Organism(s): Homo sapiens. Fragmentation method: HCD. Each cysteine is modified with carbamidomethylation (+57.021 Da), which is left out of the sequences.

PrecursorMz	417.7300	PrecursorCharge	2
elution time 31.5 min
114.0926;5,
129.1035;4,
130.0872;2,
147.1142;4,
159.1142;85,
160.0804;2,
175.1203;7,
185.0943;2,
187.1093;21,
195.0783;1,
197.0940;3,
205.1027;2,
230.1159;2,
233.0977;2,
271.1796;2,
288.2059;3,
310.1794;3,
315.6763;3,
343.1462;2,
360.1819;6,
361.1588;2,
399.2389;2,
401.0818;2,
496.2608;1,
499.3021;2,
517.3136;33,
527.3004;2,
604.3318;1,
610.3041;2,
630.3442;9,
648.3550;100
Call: SVMTQLR
Assignment confidence: fairly confident
Calculated monoisotopic mass: 833.4429 Da | Error: +3.0 ppm | Backbone bonds with an ion: 4 of 6 | Protein: Tyrosine-protein kinase CSK (CSK, P41240) | Protein's organism: Homo sapiens
Fragment matches:
648.3550: y5
159.1142: a2
517.3136: y4
187.1093: b2
630.3442: y5-18
175.1203: y1
288.2059: y2
315.6763: y5-18^2
233.0977: int MT
361.1588: int MTQ
399.2389: y3-17
343.1462: int MTQ-18
205.1027: int MT-28
499.3021: y4-18
271.1796: y2-17
230.1159: int TQ